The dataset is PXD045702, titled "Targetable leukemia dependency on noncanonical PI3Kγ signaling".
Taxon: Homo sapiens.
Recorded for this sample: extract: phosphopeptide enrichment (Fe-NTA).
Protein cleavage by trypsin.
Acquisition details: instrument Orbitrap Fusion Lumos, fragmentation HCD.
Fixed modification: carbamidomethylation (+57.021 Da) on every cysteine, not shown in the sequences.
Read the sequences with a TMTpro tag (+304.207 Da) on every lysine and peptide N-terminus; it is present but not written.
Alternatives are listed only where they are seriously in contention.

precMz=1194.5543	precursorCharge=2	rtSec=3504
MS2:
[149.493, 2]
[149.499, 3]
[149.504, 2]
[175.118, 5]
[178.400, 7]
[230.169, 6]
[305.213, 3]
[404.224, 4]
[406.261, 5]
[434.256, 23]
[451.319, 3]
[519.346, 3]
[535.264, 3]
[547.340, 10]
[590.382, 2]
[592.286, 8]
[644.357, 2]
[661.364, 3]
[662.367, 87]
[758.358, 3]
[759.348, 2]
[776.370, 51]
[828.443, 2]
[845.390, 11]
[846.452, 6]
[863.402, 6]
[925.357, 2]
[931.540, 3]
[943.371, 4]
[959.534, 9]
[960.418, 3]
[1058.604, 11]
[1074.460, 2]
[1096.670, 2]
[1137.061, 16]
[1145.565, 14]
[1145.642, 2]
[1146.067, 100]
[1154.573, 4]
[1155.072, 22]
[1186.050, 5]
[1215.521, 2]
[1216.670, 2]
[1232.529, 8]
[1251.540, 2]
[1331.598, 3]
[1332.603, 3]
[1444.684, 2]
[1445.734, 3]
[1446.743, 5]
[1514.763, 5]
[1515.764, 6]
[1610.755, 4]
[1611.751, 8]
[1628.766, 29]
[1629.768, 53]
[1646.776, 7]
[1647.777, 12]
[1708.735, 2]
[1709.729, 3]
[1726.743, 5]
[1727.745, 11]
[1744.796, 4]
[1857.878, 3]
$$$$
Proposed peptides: {"ELDPSLVSANDS[+79.9663]PSGMQTR": "99%"}
Modified residues: phosphorylation on S12; Chemical formula: C89[13C]7H160N25[15N]2O39PS; Mass error: -2.5 ppm; Explained intensity: 64%; Cleavages seen: 14 of 18; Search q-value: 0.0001; Protein: Telomere-associated protein RIF1 (RIF1, Q5UIP0); Organism: Homo sapiens; Neutral mass: 2387.094 Da; Residues the ladder does not order: P4-S5, N10-D11, P13-S14, Q17-T18
Peak annotations:
y1: 175.118
y3: 404.224
y4: 535.264
y5: 592.286
y7: 776.370
y8: 943.371
y16: 1726.743
b1: 434.256
b2: 547.340
b3: 662.367
b5: 846.452
b6: 959.534
b7: 1058.604
b8: 1145.642
b9: 1216.670
b11: 1445.734
y7-H2O: 758.358
y7-NH3: 759.348
y8-H3PO4: 845.390
y8-H2O: 925.357
y9-H3PO4: 960.418
y10-H3PO4: 1074.460
y12-H3PO4: 1232.529
y13-H3PO4: 1331.598
y14-H3PO4: 1444.684
y16-H3PO4: 1628.766
y16-H2O: 1708.735
y16-NH3: 1709.729
b3-H2O: 644.357
b5-H2O: 828.443
b12-H3PO4: 1514.763
a1: 406.261
a2: 519.346
a6: 931.540
prec-H3PO4²⁺: 1145.565
prec-NH3²⁺: 1186.050
intact tag: 305.213
y13-H3PO4 13C: 1332.603
b11 13C: 1446.743
b12-H3PO4 13C: 1515.764
y16-H3PO4 13C: 1629.768